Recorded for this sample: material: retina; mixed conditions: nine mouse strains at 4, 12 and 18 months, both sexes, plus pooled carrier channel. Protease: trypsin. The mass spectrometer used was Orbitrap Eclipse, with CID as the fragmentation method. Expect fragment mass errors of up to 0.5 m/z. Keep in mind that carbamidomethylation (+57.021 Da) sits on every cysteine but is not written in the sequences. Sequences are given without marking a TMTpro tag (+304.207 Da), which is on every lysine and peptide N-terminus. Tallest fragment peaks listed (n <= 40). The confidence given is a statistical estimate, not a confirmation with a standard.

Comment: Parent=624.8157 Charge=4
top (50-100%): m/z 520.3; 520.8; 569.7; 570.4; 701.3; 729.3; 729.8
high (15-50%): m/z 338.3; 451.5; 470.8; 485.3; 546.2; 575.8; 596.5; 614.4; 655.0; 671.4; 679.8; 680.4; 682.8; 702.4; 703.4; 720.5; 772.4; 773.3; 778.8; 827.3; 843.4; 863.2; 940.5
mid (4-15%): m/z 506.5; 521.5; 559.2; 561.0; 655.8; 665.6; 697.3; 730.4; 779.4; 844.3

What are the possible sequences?
AGYTDQVVIGMDVAASEFYR (very high)

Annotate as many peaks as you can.
y2 = 338.3, y3 = 485.3, y4 = 614.4, b10(2+) = 655.0, y12(2+) = 679.8, b4 = 697.3, y5 = 701.3, y5 isotope = 702.4, b11(2+) = 720.5, y13(2+) = 729.8, y6 = 772.4, y6 isotope = 773.3, y14(2+) = 778.8, b13(2+) = 827.3, y7 = 843.4, y7 isotope = 844.3, b14(2+) = 863.2, b6 = 940.5